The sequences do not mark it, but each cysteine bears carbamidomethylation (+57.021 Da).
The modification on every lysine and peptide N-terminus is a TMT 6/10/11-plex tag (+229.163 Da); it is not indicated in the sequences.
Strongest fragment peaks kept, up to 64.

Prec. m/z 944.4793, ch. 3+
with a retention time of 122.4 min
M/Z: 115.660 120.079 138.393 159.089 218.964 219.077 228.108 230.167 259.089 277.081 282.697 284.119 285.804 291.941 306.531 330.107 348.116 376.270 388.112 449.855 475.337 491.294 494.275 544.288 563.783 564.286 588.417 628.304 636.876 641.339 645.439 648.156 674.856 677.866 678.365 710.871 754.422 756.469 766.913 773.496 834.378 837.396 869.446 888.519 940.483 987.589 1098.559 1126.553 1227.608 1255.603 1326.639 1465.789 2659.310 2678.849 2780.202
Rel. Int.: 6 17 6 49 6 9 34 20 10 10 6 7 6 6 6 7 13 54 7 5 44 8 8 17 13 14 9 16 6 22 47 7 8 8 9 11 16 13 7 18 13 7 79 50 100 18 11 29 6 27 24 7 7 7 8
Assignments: 376.270 -> y1 +K; 475.337 -> y2 +V; 588.417 -> y3 +L; 645.439 -> y4 +G; 773.496 -> y5 +Q; 888.519 -> y6 +D; 987.589 -> y7 +V; 494.275 -> b2 +YT; 641.339 -> b3 +F; 754.422 -> b4 +L; 869.446 -> b5 +D; 940.483 -> b6 +A; 1126.553 -> b7 +W; 1255.603 -> b8 +E; 1326.639 -> b9 +A; 756.469 -> y5-NH3; 1098.559 -> a7; 1227.608 -> a8; 219.077 -> int AM(ox); 259.089 -> int EE; 277.081 -> int M(ox)E; 330.107 -> int EAM(ox)-H2O; 348.116 -> int EAM(ox); 120.079 -> imm. F; 159.089 -> imm. W; 230.167 -> intact tag
Possible peptides: {"YTFLDAWEAM(ox)EELVDQGLVK": "99%"}
Modifications: oxidation on M10
Calculated monoisotopic mass: 2830.4505 Da
Precursor mass error: -12.1 ppm
Matched intensity: 73%
Bond coverage: 15 of 19
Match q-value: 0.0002
Protein's organism: Mus musculus
Measured neutral mass: 2830.416 Da

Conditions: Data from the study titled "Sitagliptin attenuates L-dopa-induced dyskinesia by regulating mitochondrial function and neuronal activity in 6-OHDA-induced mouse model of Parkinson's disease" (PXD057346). organism=Mus musculus. Sample conditions: run type: fraction series; material: striatum; mixed conditions: vehicle + L-dopa and sitagliptin + L-dopa; fraction: fraction 11. Digestion of the proteins employed trypsin. The fragmentation method was HCD, and the measurements were made on Orbitrap Exploris 240.